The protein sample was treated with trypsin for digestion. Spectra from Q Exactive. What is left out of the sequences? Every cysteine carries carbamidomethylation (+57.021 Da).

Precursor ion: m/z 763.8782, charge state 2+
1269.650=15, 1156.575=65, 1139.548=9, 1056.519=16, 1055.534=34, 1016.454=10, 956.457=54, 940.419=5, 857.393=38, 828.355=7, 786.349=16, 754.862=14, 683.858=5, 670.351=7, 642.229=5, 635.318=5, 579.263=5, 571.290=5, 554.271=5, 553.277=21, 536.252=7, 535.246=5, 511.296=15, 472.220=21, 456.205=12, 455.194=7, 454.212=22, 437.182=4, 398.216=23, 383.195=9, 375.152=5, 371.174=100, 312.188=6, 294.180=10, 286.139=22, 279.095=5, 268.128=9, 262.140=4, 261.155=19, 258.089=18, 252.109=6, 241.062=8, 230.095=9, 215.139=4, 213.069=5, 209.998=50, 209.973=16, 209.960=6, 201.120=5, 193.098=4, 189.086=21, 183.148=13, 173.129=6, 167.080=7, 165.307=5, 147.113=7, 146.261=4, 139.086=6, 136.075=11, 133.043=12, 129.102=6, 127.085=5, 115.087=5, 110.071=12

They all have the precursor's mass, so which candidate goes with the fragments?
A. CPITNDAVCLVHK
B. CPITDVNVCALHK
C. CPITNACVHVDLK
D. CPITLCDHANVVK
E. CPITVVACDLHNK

E
Matched b and y ion counts: 8 for A, 8 for B, 8 for C, 8 for D and 17 for E.

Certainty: 99%
Ion assignments: b3 at 371.17, y10 at 1156.58, y8 at 956.46, y7 at 857.39, y9 at 1055.53, y3 at 398.22, b4-H2O at 454.21, b4 at 472.22, b5-H2O at 553.28, y2 at 261.16, b2 at 258.09, y6 at 786.35, y4 at 511.30, y11 at 1269.65, p-H2O++ at 754.86, Imm-H at 110.07, a1 at 133.04, b9 at 1016.45, internal-PIT-H2O at 294.18, a2 at 230.10, y10-NH3 at 1139.55, y1 at 147.11, b6 at 670.35, internal-HN at 252.11, y1-H2O at 129.10, internal-PIT at 312.19, y12++ at 683.86, b5 at 571.29, internal-IT at 215.14